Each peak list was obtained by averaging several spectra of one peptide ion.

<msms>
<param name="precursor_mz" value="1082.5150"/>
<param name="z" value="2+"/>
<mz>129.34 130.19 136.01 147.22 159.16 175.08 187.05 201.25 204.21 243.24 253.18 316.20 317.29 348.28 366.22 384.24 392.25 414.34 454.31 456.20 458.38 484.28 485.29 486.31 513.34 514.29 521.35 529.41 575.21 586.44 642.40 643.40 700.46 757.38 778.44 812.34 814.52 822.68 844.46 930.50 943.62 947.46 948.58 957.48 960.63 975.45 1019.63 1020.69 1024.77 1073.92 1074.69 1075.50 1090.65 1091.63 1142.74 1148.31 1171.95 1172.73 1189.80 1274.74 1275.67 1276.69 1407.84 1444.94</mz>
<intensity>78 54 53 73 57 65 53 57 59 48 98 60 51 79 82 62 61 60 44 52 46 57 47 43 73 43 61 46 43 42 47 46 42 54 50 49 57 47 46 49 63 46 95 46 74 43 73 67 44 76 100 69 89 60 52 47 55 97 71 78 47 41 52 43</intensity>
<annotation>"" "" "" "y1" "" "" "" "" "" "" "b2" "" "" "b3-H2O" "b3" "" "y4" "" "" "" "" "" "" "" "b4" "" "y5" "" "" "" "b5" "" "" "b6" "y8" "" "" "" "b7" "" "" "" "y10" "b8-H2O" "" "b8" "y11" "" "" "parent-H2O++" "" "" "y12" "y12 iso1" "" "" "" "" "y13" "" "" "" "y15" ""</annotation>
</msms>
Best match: HDLFEDSMVAAGLSGIESGTK (prob. 99%)
Elemental formula: C92H146N24O34S; Explained intensity: 35%; Bond coverage: 14 of 20

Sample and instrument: Species of origin: Zea mays. The fragments were produced by HCD. Low-resolution MS/MS; allow 0.5 m/z on fragment masses.